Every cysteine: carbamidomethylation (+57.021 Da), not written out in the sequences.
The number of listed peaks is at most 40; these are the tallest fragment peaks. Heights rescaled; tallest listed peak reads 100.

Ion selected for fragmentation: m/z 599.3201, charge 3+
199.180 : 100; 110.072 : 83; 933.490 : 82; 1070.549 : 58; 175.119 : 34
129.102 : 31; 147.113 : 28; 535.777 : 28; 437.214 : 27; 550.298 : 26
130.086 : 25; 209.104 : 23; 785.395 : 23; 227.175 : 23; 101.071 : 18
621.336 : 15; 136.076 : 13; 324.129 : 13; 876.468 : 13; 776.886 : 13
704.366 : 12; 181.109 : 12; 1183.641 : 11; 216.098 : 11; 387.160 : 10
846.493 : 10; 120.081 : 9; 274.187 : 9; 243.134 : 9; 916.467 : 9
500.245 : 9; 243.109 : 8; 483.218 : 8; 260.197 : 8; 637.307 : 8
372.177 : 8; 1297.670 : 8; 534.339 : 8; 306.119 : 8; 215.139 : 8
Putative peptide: LLGSQNLHGNNNFLVR (probable, 90%)
Precursor mass error: -5.8 ppm
Backbone bonds with an ion: 9 of 15
Observed mass: 1794.938 Da
Residues whose order the peaks leave open: G3-Q5, F13-L14
What each peak is:
ion	m/z
y(1)	175.119
y(2)	274.187
y(4)	534.339
y(7)	876.468
y(8)	933.490
y(9)	1070.549
y(9)++	535.777
y(10)	1183.641
y(11)	1297.670
y(14)++	785.395
b(2)	227.175
y(8)-NH3	916.467
y(14)-NH3++	776.886
a(2)	199.180
SQ internal	216.098
QN internal	243.109
GSQN internal	387.160
Q immonium	101.071
H immonium	110.072
F immonium	120.081
Further peaks fit a co-eluting peptide: HADLLATNLDKETLIK [z=3] - y(1) 147.113, b(2) 209.104, y(2) 260.197, b(3) 324.129, b(4) 437.214, b(5) 550.298, b(6) 621.336, y(7) 846.493

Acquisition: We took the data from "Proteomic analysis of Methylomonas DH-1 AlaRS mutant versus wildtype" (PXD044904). Origin (species): Methylomonas sp. Cell lysate proteins (100 µg) in TEAB reduced with DTT, alkylated with IAA, trypsin-digested, desalted on Oasis HLB; nanoLC on PepMap C18 50 cm, 130 min gradient; Q Exactive Plus positive mode, data-dependent top 12. Conditions of this sample: strain: DH-1; material: cells; medium: nitrate mineral salts medium with 20% methane. Proteins were digested with trypsin. Fragmentation by HCD; spectra measured on Q Exactive Plus.